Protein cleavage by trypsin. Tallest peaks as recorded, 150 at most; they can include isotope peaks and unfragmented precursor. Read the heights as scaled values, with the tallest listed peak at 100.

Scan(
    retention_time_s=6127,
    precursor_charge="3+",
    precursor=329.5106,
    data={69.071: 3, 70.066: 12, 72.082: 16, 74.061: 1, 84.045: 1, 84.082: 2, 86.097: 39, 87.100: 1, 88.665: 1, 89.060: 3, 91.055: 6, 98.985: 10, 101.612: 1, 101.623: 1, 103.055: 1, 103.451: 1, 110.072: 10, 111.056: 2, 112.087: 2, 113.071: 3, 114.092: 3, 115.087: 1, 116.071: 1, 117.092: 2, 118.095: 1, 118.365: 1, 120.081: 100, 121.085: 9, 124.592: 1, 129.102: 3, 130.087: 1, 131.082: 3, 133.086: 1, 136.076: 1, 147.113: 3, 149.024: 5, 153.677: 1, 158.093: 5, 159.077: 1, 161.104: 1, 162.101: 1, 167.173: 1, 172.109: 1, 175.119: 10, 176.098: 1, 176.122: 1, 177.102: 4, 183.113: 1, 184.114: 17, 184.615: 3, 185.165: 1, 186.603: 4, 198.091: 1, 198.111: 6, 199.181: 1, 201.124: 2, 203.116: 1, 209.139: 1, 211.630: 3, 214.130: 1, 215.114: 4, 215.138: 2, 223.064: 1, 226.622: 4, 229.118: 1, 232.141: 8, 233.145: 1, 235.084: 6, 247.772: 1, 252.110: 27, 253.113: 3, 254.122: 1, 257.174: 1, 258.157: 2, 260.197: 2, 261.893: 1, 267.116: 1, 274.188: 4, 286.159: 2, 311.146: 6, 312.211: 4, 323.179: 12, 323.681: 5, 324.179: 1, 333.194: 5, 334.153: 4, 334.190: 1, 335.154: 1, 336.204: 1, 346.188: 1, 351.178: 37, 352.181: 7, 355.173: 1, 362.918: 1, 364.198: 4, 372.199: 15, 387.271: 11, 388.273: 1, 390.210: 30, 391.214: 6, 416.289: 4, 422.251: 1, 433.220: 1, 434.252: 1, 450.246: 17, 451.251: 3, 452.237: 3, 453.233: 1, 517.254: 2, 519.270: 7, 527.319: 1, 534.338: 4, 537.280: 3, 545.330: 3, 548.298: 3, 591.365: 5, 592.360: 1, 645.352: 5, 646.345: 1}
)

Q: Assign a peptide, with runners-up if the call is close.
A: NHVVFGTGR (99%)

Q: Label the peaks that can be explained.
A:
| m/z | ion |
|---|---|
| 72.082 | imm. V |
| 74.061 | imm. T |
| 110.072 | imm. H |
| 112.087 | imm. R-NH3 |
| 120.081 | imm. F |
| 121.085 | imm. F 13C |
| 131.082 | internal GT-CO |
| 158.093 | y1-NH3 |
| 159.077 | internal GT |
| 175.119 | y1 |
| 176.122 | y1 13C |
| 186.603 | y4-H2O 2+ |
| 214.130 | y2-H2O |
| 215.114 | y2-NH3 |
| 232.141 | y2 |
| 233.145 | y2 13C |
| 235.084 | b2-NH3 |
| 252.110 | b2 |
| 253.113 | b2 13C |
| 334.153 | b3-NH3 |
| 335.154 | b3-NH3 13C |
| 336.204 | internal HVV |
| 351.178 | b3 |
| 352.181 | b3 13C |
| 372.199 | y4-H2O |
| 390.210 | y4 |
| 391.214 | y4 13C |
| 422.251 | a4 |
| 433.220 | b4-NH3 |
| 450.246 | b4 |
| 451.251 | b4 13C |
| 519.270 | y5-H2O |
| 537.280 | y5 |